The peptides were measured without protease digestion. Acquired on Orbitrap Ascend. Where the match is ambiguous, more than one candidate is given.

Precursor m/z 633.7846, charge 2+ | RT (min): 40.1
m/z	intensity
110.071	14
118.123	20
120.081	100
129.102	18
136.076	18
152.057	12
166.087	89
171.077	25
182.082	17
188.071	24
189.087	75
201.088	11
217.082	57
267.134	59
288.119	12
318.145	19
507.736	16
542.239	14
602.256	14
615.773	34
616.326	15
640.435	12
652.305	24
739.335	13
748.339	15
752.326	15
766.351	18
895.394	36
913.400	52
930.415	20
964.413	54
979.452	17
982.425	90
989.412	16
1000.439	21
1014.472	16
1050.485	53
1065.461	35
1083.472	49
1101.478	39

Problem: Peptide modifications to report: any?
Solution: None.

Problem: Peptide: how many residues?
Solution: Residue count: 12.

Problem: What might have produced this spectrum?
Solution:
  SEANLHSSSSTF 99%

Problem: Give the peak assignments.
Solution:
mz,ion
166.087,y1+
267.134,y2+
752.326,y7+
979.452,y9+
1050.485,y10+
217.082,b2+
288.119,b3+
652.305,b6+
739.335,b7+
913.400,b9+
1000.439,b10+
1101.478,b11+
318.145,b6-NH3++
895.394,b9-H2O+
982.425,b10-H2O+
1083.472,b11-H2O+
542.239,b11-H2O++
189.087,a2+
201.088,internal-EA
110.071,H immonium
120.081,F immonium

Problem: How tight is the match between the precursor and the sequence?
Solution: Error in ppm: +1.8 (calculated m/z 633.7835).

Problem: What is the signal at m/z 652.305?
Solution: m/z 652.305 corresponds to b6+, i.e. the first 6 residues (SEANLH), charge 1+.

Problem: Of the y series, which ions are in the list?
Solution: y1, y2, y7, y9 and y10.